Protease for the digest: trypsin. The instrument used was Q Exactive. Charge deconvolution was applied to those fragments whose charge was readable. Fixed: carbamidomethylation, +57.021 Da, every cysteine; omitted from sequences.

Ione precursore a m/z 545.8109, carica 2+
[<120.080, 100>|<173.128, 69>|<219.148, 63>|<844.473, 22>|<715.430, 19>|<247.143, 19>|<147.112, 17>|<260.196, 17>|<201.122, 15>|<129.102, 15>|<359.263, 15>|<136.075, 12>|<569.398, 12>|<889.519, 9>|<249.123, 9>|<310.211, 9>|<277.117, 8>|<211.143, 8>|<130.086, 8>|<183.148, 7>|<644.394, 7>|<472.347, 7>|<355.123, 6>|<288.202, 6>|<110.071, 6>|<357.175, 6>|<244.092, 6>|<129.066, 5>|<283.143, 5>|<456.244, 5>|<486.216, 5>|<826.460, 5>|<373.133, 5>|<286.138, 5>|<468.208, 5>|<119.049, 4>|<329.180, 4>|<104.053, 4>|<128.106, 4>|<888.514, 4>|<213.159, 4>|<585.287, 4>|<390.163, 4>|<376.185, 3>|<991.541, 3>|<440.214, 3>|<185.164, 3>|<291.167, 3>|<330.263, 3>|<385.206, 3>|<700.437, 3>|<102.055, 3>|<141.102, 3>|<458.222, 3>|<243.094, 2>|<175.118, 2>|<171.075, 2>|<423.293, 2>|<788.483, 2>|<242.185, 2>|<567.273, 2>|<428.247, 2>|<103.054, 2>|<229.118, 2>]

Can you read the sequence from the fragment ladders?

Precursor (2+) at m/z 545.8109: neutral mass 1089.607 Da.

The y-ion series, read from the C-terminus, with a start of 19.018 (water plus a proton):
y1 147.112: +128.094 = K
y2 260.196: +113.084 = L/I
y3 359.263: +99.067 = V
y4 472.347: +113.084 = L/I
y6 644.394: +172.047 = tentatively D + G, order unknown
y7 715.430: +71.036 = A
y8 844.473: +129.043 = E
y9 991.541: +147.068 = F
From the last y ion to the intact peptide (MH+): 99.07 = V

b series, reading in from the N-terminus, initial value a proton (1.007):
b2 247.143: +246.136 = tentatively F + V, order unknown
b3 376.185: +129.042 = E

Result: VFEA[172.047]LVLK, incomplete where a mass is shown. L is written for L/I.

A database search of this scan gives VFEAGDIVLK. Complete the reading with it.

GD weighs 172.048, for the gap of 172.047.
Calculated mass 1089.607 Da; observed 1089.607 Da.

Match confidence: 0.99
Fragment ions:
147.112,y1
260.196,y2
359.263,y3
472.347,y4
644.394,y6
715.430,y7
844.473,y8
991.541,y9
247.143,b2
376.185,b3
129.102,y1-H2O
130.086,y1-NH3
242.185,y2-H2O
826.460,y8-H2O
219.148,a2
129.066,int AG
185.164,int IV-CO
201.122,int DI-CO
213.159,int IV
229.118,int DI
244.092,int AGD
249.123,int FE-CO
277.117,int FE
286.138,int GDI
357.175,int AGDI
373.133,int EAGD
385.206,int GDIV
102.055,immonium E
120.080,immonium F